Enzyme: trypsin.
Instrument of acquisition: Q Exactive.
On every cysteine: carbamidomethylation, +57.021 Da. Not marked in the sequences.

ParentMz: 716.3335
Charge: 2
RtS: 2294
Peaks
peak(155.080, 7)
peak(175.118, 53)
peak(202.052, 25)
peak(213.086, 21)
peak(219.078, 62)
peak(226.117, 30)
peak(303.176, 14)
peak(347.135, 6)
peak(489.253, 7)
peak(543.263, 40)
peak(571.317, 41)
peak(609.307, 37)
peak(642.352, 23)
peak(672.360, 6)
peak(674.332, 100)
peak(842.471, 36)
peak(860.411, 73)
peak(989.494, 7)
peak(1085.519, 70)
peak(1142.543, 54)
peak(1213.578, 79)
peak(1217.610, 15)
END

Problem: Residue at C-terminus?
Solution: It is arginine (R).

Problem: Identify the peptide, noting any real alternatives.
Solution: AM(ox)AGPQWGQWQR - near certain

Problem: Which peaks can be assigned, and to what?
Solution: 155.080: b2-CH4SO, 175.118: y1, 219.078: b2, 226.117: b3-CH4SO, 303.176: y2, 347.135: b4, 489.253: y3, 543.263: y8++, 674.332: y5, 860.411: y6, 1085.519: y8, 1142.543: y9, 1213.578: y10

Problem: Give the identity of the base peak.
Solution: mz=674.332; ion=y5; description=the last 5 residues (GQWQR), charge 1+

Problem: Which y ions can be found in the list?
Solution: y1, y2, y3, y5, y6, y8, y9 and y10.

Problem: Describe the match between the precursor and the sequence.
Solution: The deviation from the calculated m/z of 716.3330 is +0.8 ppm.